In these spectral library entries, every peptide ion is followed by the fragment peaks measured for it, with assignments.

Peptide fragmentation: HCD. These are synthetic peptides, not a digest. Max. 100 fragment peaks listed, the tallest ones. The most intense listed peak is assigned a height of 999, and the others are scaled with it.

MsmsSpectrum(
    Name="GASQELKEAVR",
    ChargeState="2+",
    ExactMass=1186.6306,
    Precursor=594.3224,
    mz=[101.07, 102.05, 105.07, 110.07, 112.08, 112.09, 115.09, 120.08, 129.07, 129.10, 130.09, 136.07, 140.07, 147.11, 157.11, 158.09, 167.12, 171.08, 173.13, 175.12, 185.09, 197.13, 198.09, 212.10, 215.11, 215.14, 216.10, 225.12, 226.12, 233.12, 237.12, 239.15, 240.13, 243.13, 257.16, 258.14, 266.15, 269.12, 271.13, 274.19, 275.17, 297.19, 321.66, 326.14, 327.13, 328.11, 338.17, 345.14, 345.22, 400.17, 413.74, 422.75, 445.25, 473.20, 474.26, 477.77, 478.27, 482.26, 486.77, 503.77, 521.78, 528.28, 529.25, 530.30, 556.27, 585.30, 586.31, 602.36, 614.32, 642.32, 654.29, 659.35, 671.30, 688.33, 698.42, 715.45, 727.41, 755.41, 758.43, 770.42, 771.36, 799.36, 826.48, 844.49, 884.45, 899.47, 911.46, 912.44, 920.91, 930.46, 931.45, 955.52, 972.56, 1012.50, 1013.52, 1014.50, 1040.49, 1041.49, 1042.52, 1059.57],
    height=[335, 94, 75, 155, 49, 53, 52, 135, 242, 999, 282, 155, 107, 409, 47, 91, 46, 86, 67, 580, 49, 64, 140, 66, 95, 73, 309, 50, 47, 70, 46, 135, 151, 58, 219, 336, 73, 73, 61, 57, 71, 57, 57, 55, 70, 60, 51, 104, 239, 57, 51, 49, 52, 58, 401, 71, 168, 52, 61, 73, 53, 46, 50, 238, 105, 94, 206, 492, 84, 129, 47, 46, 250, 110, 50, 487, 87, 64, 48, 68, 200, 645, 69, 515, 512, 58, 51, 288, 47, 54, 56, 94, 81, 110, 65, 80, 70, 84, 58, 103],
    annotation=["a2", "E immonium", "", "", "", "R-NH3 immonium", "", "", "b2", "", "", "", "", "", "y1-H2O", "y1-NH3", "", "", "", "y1", "", "", "b3-H2O", "", "", "", "b3", "", "", "", "", "", "", "", "y2-NH3", "", "", "", "", "y2", "", "", "", "b4-H2O", "b4-NH3", "", "", "int. SQE", "y3", "", "y7-H2O 2+", "y7 2+", "", "b5", "y4", "y8-H2O 2+", "y8-NH3 2+", "", "", "", "y9-NH3 2+", "", "", "y9 2+", "", "", "", "y5", "", "", "", "", "", "", "y6-NH3", "y6", "", "", "", "", "", "", "y7-H2O", "y7", "", "", "", "", "", "", "", "y8-NH3", "y8", "", "b10", "", "", "", "", "y9"]
)
Confidence: 99%

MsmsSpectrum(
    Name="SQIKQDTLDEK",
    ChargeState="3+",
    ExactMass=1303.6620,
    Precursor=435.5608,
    mz=[105.07, 110.07, 120.08, 126.05, 129.10, 130.09, 147.11, 164.03, 171.08, 175.12, 181.06, 187.14, 188.10, 195.11, 197.13, 197.16, 198.09, 199.07, 215.14, 216.10, 217.08, 222.12, 229.12, 235.11, 240.13, 242.19, 244.09, 245.08, 258.14, 276.16, 284.16, 285.16, 312.16, 329.18, 330.17, 337.15, 345.14, 353.22, 355.16, 370.25, 372.19, 373.17, 378.72, 391.18, 394.21, 400.55, 414.21, 415.70, 441.20, 444.74, 455.22, 457.75, 463.26, 464.25, 468.24, 471.23, 473.23, 479.74, 480.24, 481.28, 485.27, 486.27, 488.75, 489.80, 490.30, 501.28, 504.27, 521.80, 536.78, 545.30, 555.23, 558.33, 568.31, 573.25, 585.33, 586.32, 587.31, 591.80, 592.30, 596.31, 600.31, 600.81, 605.31, 650.36, 683.34, 684.31, 697.35, 700.36, 701.35, 702.34, 720.34, 801.40, 813.36, 814.44, 830.39, 831.37, 848.40, 908.44, 925.47, 976.50],
    height=[47, 37, 45, 20, 999, 164, 269, 58, 27, 36, 216, 46, 39, 36, 59, 24, 37, 101, 37, 519, 27, 50, 39, 84, 129, 122, 30, 30, 608, 505, 23, 24, 43, 50, 50, 27, 33, 26, 26, 68, 48, 44, 25, 320, 46, 25, 41, 20, 27, 82, 30, 27, 32, 23, 26, 23, 26, 42, 73, 45, 64, 27, 240, 63, 40, 54, 256, 77, 42, 67, 51, 32, 28, 48, 26, 52, 26, 26, 64, 63, 56, 115, 173, 39, 32, 33, 20, 53, 105, 59, 205, 26, 43, 48, 98, 225, 251, 23, 41, 71],
    annotation=["", "", "", "", "y1-H2O", "y1-NH3", "y1", "", "", "", "", "int. TL-CO", "a2", "", "int. TL-H2O", "", "b2-H2O", "b2-NH3", "int. TL", "b2", "int. DT", "", "int. LD", "", "", "int. IK", "int. QD", "int. DE", "y2-H2O", "y2", "", "", "b3-NH3", "b3", "int. DTL", "", "int. QDT", "", "", "int. QIK", "int. KQD", "y3-H2O", "", "y3", "", "", "", "", "", "", "", "b8 2+", "", "", "", "", "int. KQDT", "y8-H2O 2+", "y8-NH3 2+", "", "int. IKQD", "", "y8 2+", "", "", "", "y4", "", "y9-NH3 2+", "y9 2+", "", "", "b5-NH3", "", "b5", "", "y5-H2O", "", "", "", "y10-H2O 2+", "y10-NH3 2+", "y5", "", "b6-NH3", "", "", "b6", "", "", "y6", "b7", "", "", "y7-H2O", "y7-NH3", "y7", "", "", "y8"]
)
Confidence: 99%

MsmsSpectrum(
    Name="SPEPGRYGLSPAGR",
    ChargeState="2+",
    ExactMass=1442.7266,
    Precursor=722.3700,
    mz=[129.10, 147.11, 157.10, 158.09, 175.12, 185.09, 244.91, 265.12, 282.14, 294.16, 296.12, 314.14, 325.37, 367.45, 383.20, 400.23, 441.78, 487.26, 522.75, 533.75, 557.30, 565.81, 566.40, 592.78, 600.35, 601.75, 621.32, 624.31, 625.30, 630.33, 635.84, 639.85, 657.37, 665.13, 665.25, 670.33, 673.32, 678.86, 679.35, 689.82, 690.83, 691.36, 692.86, 698.38, 700.38, 700.86, 701.36, 704.34, 704.85, 706.54, 707.36, 712.80, 713.37, 713.86, 715.35, 716.98, 727.82, 820.43, 917.99, 922.43, 957.50, 959.49, 969.90, 976.17, 1016.53, 1044.52, 1055.48, 1066.51, 1067.53, 1110.62, 1113.58, 1242.62, 1269.62, 1287.64],
    height=[27, 15, 29, 18, 79, 50, 14, 14, 13, 16, 17, 50, 14, 12, 32, 46, 14, 23, 13, 14, 118, 999, 11, 16, 18, 17, 21, 40, 17, 179, 17, 14, 53, 16, 14, 25, 17, 26, 26, 20, 111, 16, 18, 22, 21, 28, 49, 24, 57, 14, 320, 29, 389, 622, 22, 53, 43, 85, 17, 15, 22, 14, 15, 16, 22, 59, 15, 23, 16, 14, 102, 32, 66, 31],
    annotation=["", "", "a2", "y1-NH3", "y1", "b2", "", "", "", "", "b3-H2O", "b3", "", "", "y4-NH3", "y4", "", "y5", "", "", "y11-NH3 2+", "y11 2+", "", "", "y6", "", "y12-H2O 2+", "b6", "", "y12 2+", "", "", "y7", "", "", "y13-NH3 2+", "", "y13 2+", "y13 2+ isotope", "", "", "", "", "", "", "", "", "", "", "", "", "", "precursor-H2O 2+", "precursor-NH3 2+", "", "", "", "y8", "", "", "", "", "", "", "y10-NH3", "b10", "", "", "", "", "y11-NH3", "y12-NH3", "b13", ""]
)
Confidence: 99%